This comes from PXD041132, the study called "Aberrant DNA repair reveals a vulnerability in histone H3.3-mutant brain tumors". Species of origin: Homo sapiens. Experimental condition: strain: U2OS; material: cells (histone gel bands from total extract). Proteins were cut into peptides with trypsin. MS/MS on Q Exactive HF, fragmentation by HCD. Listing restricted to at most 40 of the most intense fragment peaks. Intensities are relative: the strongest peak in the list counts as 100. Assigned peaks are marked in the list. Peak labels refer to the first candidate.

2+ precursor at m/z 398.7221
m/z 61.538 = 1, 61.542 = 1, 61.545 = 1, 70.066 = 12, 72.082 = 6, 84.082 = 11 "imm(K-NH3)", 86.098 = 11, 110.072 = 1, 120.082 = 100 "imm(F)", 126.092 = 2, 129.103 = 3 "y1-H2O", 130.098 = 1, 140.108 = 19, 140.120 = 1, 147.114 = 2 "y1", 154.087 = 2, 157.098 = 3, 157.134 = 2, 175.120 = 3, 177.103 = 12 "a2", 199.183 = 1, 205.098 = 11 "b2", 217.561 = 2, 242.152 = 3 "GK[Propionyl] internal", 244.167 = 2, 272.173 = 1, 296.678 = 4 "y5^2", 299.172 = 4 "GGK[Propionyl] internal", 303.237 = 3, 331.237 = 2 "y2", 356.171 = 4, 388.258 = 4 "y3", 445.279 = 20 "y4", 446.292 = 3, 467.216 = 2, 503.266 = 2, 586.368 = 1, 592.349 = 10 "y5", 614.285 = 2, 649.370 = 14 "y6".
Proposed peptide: FGFGGK[Propionyl]K
Chance of being right: 90%
PTMs: propionylation on K6
Chemical formula: C39H57N9O9
Error: +2.2 ppm
Backbone bonds with an ion: 6 of 6
Taxon: Homo sapiens
Observed mass: 795.430 Da